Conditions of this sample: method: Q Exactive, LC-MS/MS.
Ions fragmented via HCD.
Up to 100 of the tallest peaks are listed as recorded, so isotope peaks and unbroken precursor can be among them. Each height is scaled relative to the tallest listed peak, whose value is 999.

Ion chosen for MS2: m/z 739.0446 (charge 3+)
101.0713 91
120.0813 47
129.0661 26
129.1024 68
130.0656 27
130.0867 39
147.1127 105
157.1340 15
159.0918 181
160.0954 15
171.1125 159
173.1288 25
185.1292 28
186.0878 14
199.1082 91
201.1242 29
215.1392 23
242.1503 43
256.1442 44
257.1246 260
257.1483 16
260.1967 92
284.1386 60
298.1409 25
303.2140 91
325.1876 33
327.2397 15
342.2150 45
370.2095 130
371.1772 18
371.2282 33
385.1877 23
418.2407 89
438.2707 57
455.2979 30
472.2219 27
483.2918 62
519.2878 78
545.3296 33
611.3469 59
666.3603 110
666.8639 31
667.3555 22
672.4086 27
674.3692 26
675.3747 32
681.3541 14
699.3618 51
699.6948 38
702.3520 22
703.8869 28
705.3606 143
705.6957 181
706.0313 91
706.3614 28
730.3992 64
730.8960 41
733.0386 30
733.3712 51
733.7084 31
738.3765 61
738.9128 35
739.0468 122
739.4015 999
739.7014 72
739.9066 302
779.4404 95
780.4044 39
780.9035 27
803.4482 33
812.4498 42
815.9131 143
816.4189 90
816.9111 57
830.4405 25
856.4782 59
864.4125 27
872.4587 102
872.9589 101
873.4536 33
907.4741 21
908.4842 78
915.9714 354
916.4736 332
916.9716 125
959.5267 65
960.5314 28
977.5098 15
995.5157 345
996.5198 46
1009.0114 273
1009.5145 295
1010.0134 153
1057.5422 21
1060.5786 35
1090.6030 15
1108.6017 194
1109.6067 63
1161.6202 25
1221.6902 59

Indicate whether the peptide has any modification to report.
Yes. Modification(s): carbamidomethylation on C12.

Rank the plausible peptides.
{"TPWSLARPQGSC[+57.0215]SLEGVEIK": "very strong, 99%"}

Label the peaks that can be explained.
immonium Q 101.0713, y1-18 129.1024, y1-17 130.0867, y1 147.1127, int(LA-28) 157.1340, immonium W 159.0918, immonium W 13C 160.0954, a2 171.1125, int(SL-28) 173.1288, int(LA) 185.1292, int(QG) 186.0878, b2 199.1082, int(SL) 201.1242, int(PW-28) 256.1442, int(PW-28) 13C 257.1483, y2 260.1967, int(PW) 284.1386, y3-18 371.2282, b3 385.1877, b4 472.2219, b9^2 519.2878, y5 545.3296, y6 674.3692, y13^2 702.3520, y19^3 705.3606, y19^3 13C 705.6957, y19^3 13C2 706.0313, y19^3 13C3 706.3614, parent-18^3 733.0386, parent-17^3 733.3712, parent-17^3 13C 733.7084, parent^3 739.0468, y14^2 780.4044, y14^2 13C 780.9035, b7 812.4498, y15^2 815.9131, y15^2 13C 816.4189, y8-18 856.4782, b16^2 864.4125, y16^2 872.4587, y16^2 13C 872.9589, y16^2 13C2 873.4536, y17^2 915.9714, y17^2 13C 916.4736, y17^2 13C2 916.9716, y18^2 1009.0114, y18^2 13C 1009.5145, y18^2 13C2 1010.0134, y19^2 1057.5422